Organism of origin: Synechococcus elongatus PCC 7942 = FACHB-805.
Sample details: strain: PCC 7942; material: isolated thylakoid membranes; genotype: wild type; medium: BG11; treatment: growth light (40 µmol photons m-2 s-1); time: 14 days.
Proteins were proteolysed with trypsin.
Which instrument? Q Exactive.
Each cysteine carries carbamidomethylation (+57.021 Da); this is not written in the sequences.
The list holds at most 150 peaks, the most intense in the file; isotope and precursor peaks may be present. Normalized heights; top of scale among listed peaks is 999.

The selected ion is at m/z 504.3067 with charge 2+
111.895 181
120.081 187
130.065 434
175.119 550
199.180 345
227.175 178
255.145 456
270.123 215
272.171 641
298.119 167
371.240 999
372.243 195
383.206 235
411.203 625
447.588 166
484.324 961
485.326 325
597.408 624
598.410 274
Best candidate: (pyro)-QWLLIVPR
Assignment confidence: 0.99
Calculated monoisotopic mass: 1006.5964 Da; Bonds covered: 6 of 7; Protein match: 5',5'''-P-1,P-4-tetraphosphate phosphorylase II-like (Synpcc7942_1600, Q31MT9); Position in protein: 229-236; Neutral mass: 1006.599 Da; Order not shown by the fragments: Q1-W2
Peak identities: 175.119 (y1); 199.180 (LL-CO internal); 227.175 (LL internal); 255.145 (y2-NH3); 270.123 (a2); 272.171 (y2); 298.119 (b2); 371.240 (y3); 372.243 (y3 isotope); 383.206 (a3); 411.203 (b3); 484.324 (y4); 485.326 (y4 isotope); 597.408 (y5); 598.410 (y5 isotope)